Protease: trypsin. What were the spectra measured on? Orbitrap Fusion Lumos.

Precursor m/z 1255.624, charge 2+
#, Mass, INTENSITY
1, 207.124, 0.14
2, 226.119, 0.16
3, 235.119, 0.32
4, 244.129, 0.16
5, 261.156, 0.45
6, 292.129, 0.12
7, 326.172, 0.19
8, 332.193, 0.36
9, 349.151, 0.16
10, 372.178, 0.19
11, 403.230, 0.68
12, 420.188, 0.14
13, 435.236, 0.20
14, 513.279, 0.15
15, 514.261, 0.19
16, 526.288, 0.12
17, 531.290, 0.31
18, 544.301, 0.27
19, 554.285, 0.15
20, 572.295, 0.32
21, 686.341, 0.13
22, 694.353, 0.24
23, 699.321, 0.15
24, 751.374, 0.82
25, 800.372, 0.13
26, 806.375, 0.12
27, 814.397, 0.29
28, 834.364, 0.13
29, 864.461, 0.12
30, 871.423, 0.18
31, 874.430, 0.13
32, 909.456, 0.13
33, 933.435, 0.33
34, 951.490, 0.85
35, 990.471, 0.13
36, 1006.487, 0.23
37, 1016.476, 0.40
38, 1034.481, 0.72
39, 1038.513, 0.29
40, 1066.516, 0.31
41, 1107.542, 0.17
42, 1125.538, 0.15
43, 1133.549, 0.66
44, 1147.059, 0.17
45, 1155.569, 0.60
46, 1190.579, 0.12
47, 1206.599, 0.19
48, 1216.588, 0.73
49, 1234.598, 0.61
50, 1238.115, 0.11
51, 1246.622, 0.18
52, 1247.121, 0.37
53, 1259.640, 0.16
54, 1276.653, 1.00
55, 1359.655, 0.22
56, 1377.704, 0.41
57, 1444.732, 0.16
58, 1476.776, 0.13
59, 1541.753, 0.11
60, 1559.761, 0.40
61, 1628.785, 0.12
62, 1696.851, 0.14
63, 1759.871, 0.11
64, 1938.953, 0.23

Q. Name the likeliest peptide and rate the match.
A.
  VTPHHGGQGYVTPIDSIGYQAANK: 99%

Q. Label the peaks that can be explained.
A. 207.124 = int(PH-28), 235.119 = int(PH), 244.129 = y2-17, 261.156 = y2, 292.129 = int(YQ), 326.172 = int(PID), 332.193 = y3, 349.151 = int(QGY), 372.178 = int(PHH), 403.230 = y4, 420.188 = int(GYQA), 435.236 = b4, 514.261 = y5-17, 526.288 = int(PIDSI), 531.290 = y5, 544.301 = a5, 554.285 = b5-18, 572.295 = b5, 686.341 = b7, 694.353 = y6, 751.374 = y7, 814.397 = b8, 864.461 = y8, 871.423 = b9, 951.490 = y9, 1006.487 = a10, 1016.476 = b10-18, 1034.481 = b10, 1038.513 = y20^2, 1066.516 = y10, 1133.549 = b11, 1147.059 = y22-17^2, 1155.569 = y22^2, 1206.599 = a12, 1216.588 = b12-18, 1234.598 = b12, 1246.622 = precursor-18^2, 1247.121 = precursor-17^2, 1276.653 = y12, 1377.704 = y13, 1444.732 = b14, 1476.776 = y14, 1541.753 = b15-18, 1559.761 = b15, 1628.785 = b16-18, 1696.851 = y16, 1759.871 = b17, 1938.953 = y19

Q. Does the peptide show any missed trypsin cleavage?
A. No site was missed.